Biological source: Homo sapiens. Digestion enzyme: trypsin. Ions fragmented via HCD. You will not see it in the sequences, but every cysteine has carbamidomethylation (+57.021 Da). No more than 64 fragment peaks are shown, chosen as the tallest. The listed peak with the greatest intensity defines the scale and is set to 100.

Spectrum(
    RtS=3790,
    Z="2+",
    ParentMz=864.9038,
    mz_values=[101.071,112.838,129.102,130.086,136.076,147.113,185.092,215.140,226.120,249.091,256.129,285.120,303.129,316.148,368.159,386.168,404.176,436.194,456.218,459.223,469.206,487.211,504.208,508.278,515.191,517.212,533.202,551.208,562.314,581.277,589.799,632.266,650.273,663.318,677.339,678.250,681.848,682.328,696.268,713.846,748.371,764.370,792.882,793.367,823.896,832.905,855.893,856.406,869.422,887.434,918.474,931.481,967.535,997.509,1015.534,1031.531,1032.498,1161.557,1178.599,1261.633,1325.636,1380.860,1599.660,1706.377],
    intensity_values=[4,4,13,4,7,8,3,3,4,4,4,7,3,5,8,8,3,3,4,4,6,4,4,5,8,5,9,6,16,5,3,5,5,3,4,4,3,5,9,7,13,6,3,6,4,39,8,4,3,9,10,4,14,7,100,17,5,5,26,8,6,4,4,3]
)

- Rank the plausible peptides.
  SGGTTM[+15.9949]YPGIADRMQK, 99%

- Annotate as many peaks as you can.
  101.071 → imm. Q
129.102 → y1-18
130.086 → y1-17
136.076 → imm. Y
147.113 → y1
249.091 → int(TM[+15.9949])
285.120 → b4-18
303.129 → b4
386.168 → b5-18
404.176 → b5
487.211 → b6-64
508.278 → y9^2
533.202 → b6-18
551.208 → b6
562.314 → y4
589.799 → y10^2
650.273 → b7-64
663.318 → y11^2
677.339 → y5
681.848 → y12-64^2
696.268 → b7-18
713.846 → y12^2
748.371 → y6
764.370 → y13^2
792.882 → y14^2
832.905 → p-64^2
855.893 → p-18^2
856.406 → p-17^2
918.474 → y8
997.509 → y9-18
1015.534 → y9
1161.557 → y10-17
1178.599 → y10
1261.633 → y11-64
1325.636 → y11

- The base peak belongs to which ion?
  The ion y9 accounts for m/z 1015.534: the last 9 residues (PGIADRMQK), charge 1+.